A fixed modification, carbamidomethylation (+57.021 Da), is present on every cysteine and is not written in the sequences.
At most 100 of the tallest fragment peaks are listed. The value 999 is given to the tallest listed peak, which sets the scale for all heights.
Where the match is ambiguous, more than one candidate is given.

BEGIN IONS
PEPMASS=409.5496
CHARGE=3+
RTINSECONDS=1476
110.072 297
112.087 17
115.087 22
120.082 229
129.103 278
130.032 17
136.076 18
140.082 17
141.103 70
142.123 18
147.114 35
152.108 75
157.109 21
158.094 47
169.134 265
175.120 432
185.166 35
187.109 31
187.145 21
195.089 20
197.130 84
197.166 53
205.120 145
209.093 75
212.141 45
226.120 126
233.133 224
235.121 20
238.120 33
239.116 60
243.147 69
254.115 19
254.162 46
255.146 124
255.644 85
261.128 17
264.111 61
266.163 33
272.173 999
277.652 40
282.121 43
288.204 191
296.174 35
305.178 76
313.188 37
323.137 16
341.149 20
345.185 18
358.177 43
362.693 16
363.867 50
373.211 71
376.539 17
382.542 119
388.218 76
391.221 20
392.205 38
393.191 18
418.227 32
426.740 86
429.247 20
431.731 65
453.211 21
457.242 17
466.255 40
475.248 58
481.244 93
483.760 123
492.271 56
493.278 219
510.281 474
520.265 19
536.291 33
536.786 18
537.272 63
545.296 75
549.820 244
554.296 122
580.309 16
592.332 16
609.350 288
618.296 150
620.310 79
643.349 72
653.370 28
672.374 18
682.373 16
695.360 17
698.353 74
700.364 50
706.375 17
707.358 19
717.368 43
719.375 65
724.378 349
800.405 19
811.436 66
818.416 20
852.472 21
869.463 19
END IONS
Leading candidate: M[+15.9949]INKDVTHPR 0.99
Modifications: oxidation on M1
Molecular formula: C51H87N17O16S
Precursor error: +2.6 ppm
Explained intensity: 57%
Backbone bonds with an ion: 8 of 9
From protein: T-complex protein 1 subunit gamma (CCT3, P49368)
Measured neutral mass: 1225.627 Da
Ions assigned: 110.072 [Imm-H], 112.087 [Imm-R-NH3], 157.109 [y1-H2O], 158.094 [y1-NH3], 175.120 [y1], 197.130 [b2-CH4SO], 205.120 [y3++], 233.133 [a2], 235.121 [int. HP], 239.116 [int. TH], 243.147 [int. NK], 254.162 [y2-H2O], 255.146 [y2-NH3], 255.644 [y4++], 261.128 [b2], 272.173 [y2], 296.174 [y5-H2O++], 305.178 [y5++], 358.177 [int. NKD], 362.693 [y6++], 388.218 [prec-CH4SO+++], 391.221 [y3-H2O], 392.205 [y3-NH3], 418.227 [y7-NH3++], 426.740 [y7++], 453.211 [int. DVTH], 457.242 [int. NKDV], 475.248 [y8-NH3++], 483.760 [y8++], 492.271 [y4-H2O], 510.281 [y4], 554.296 [b5-CH4SO], 609.350 [y5], 618.296 [b5], 653.370 [b6-CH4SO], 707.358 [y6-NH3], 717.368 [b6], 724.378 [y6], 800.405 [b7-H2O], 818.416 [b7], 852.472 [y7]

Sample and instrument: Species sampled: Homo sapiens. The fragments were produced by HCD.